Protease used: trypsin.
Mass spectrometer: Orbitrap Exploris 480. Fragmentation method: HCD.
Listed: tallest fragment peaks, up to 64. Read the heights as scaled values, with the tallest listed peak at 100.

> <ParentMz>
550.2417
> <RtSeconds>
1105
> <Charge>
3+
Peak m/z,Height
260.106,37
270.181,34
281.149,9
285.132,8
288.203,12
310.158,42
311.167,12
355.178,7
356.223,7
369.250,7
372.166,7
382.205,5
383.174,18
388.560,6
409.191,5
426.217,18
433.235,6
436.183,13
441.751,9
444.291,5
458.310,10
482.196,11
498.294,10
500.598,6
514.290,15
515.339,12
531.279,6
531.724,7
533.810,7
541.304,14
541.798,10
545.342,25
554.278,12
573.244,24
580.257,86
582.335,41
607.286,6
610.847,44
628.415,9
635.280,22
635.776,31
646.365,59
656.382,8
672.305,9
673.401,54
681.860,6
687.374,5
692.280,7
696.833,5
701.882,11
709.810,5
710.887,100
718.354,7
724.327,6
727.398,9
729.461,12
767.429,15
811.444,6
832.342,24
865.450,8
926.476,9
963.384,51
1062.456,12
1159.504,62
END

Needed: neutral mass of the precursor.
Neutral mass: 1647.703 Da; formula: (m/z − 1.00728) × 3.

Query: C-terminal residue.
The residue is lysine (K).

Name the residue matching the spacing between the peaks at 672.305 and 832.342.
Peak-to-peak difference 160.037; matches cysteine (C) with carbamidomethylation, residue mass 160.031.

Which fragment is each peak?
436.18 (y3) | 573.24 (y4) | 672.31 (y5) | 832.34 (y6) | 963.38 (y7) | 482.20 (y7^2) | 1062.46 (y8) | 531.72 (y8^2) | 1159.50 (y9) | 580.26 (y9^2) | 709.81 (y11^2) | 635.28 (y10-18^2) | 635.78 (y10-17^2) | 724.33 (PVMC[+57.0215]VH internal)

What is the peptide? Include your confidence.
1. MVMQPVMC[+57.0215]VHC[+57.0215]EK [confident]